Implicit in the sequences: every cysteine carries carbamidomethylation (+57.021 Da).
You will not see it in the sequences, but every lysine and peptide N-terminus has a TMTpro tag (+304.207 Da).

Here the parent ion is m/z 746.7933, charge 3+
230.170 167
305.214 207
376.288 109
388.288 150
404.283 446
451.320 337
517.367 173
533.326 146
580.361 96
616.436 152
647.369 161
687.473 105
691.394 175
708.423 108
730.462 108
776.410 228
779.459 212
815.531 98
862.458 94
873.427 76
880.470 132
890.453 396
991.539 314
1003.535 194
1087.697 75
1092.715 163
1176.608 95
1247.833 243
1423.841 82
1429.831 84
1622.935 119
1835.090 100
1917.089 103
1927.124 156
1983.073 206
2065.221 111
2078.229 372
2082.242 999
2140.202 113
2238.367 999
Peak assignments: cleaved tag (305.21); a1 (376.29); b1 (404.28); y1 (451.32); b2 (517.37); b3 (616.44); b4 (687.47); y3-17 (691.39); y3 (708.42); b8^2 (730.46); y4 (779.46); b5 (815.53); y6 (991.54); b6 (1247.83); y7 (1423.84); y9 (1622.94); y11 (1835.09); parent (2238.37)
Ranked matches:
1. VIVAQKPDAEQK - probable
2. VIVAQKPDAQEK - outside chance
Chemical formula: C82[13C]21H175N19[15N]6O28
Precursor error: +0.7 ppm
Cleavages seen: 9 of 11
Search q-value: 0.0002
Observed mass: 2237.358 Da
Order not shown by the fragments: P7-D8, E10-Q11

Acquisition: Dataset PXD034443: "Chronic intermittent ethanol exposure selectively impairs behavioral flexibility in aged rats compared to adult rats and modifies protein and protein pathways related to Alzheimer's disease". Sample source (organism): Rattus norvegicus. The sample: material: hippocampus; time: young adult (8 weeks old at start); tmt mix: ethanol gavage and water gavage rats; fraction: 12. The sample was digested using trypsin. Spectra were acquired on Q Exactive HF.